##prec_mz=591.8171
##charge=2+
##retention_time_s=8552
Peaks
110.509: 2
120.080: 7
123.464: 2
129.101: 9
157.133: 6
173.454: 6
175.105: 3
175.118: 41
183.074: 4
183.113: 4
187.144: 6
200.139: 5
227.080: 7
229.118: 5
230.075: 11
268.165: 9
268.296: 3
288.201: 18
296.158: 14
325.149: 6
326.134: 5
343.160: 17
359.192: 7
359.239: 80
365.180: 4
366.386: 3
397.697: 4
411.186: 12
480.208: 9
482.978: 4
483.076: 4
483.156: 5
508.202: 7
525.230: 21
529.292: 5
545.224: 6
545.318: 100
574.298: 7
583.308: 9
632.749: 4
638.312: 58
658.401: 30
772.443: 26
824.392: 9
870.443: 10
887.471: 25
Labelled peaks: y1+ +R = 175.118, y2+ +I = 288.201, y3+ +A = 359.239, y4+ +W = 545.318, y5+ +L = 658.401, y6+ +N = 772.443, y7+ +D = 887.471, b2+ +[-17.0265]-QA = 183.074, b3+ +L = 296.158, b4+ +D = 411.186, b5+ +N = 525.230, b6+ +L = 638.312, b7+ +W = 824.392, y7-NH3+ = 870.443, b5-NH3+ = 508.202, a3+ = 268.165, p-NH3++ = 583.308, internal-LD = 229.118, internal-DN = 230.075, internal-LDN = 343.160
Putative peptide: [-17.0265]-QALDNLWAIR - 99%
Modified residues: cyclisation to pyroglutamate on the N-terminus | Mass error: +0.3 ppm | Cleavages seen: 8 of 9 | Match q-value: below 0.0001 | From protein: Branched-chain amino acid ABC transporter, permease protein (CLOSTASPAR_02146, C0CYR9) | Protein's organism: [Clostridium] asparagiforme | Order not shown by the fragments: Q1-A2

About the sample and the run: Conditions of this sample: material: cell lysate; treatment: vehicle (DMSO); time: 4 h. Proteins were subjected to digestion with trypsin. Which instrument? Orbitrap Fusion.